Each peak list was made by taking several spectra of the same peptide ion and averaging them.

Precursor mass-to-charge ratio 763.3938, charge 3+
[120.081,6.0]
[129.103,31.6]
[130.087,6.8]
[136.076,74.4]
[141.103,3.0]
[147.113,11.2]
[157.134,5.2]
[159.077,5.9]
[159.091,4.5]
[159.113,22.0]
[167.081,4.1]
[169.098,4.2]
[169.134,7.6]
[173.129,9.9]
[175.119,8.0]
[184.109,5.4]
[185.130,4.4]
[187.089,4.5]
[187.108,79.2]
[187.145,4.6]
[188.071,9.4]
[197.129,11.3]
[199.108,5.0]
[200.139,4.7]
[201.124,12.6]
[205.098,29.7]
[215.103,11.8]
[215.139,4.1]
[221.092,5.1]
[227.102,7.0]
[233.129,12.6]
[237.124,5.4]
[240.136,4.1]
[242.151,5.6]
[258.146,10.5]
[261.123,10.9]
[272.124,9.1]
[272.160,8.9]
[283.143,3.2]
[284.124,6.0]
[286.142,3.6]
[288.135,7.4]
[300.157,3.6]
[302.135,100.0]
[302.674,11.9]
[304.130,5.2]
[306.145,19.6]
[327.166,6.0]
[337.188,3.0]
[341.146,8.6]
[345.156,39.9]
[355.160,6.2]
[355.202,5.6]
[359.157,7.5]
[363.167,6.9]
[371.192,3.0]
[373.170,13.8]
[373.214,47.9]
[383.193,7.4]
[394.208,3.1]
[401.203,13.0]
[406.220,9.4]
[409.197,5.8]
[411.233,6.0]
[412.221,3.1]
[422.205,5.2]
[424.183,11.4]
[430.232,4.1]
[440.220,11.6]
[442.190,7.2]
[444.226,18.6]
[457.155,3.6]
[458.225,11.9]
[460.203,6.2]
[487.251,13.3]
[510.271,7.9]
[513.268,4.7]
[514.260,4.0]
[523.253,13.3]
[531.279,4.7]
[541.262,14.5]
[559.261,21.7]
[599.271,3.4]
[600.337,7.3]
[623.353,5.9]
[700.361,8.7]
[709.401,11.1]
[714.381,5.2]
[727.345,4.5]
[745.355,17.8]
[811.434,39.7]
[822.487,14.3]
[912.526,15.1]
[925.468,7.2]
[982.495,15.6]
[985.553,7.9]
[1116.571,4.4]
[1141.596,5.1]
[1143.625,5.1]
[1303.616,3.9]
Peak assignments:
147.113 → y1+
373.214 → y3+
187.108 → y3++
487.251 → y4+
600.337 → y5+
714.381 → y6+
811.434 → y7+
406.220 → y7++
925.468 → y8+
982.495 → y9+
1303.616 → y12+
200.139 → b2+
411.233 → b4+
709.401 → b7+
355.202 → b7++
822.487 → b8+
985.553 → b9+
1143.625 → b11+
129.103 → y1-H2O+
130.087 → y1-NH3+
258.146 → y2-H2O+
394.208 → b4-NH3+
513.268 → b10-NH3++
283.143 → int. APN
341.146 → int. NPE
510.271 → int. PNLGQ
623.353 → int. PNLGQL
136.076 → imm. Y
Peptide candidates:
* KAPNLGQLYGTYGNPNLNPEK, very high, 99%
Bonds covered: 14 of 20
Residues whose order the peaks leave open: K1-A2, P3-N4, L5-Q7, G10-T11, P19-E20

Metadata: Sample species: Escherichia coli. Fragmentation method: HCD.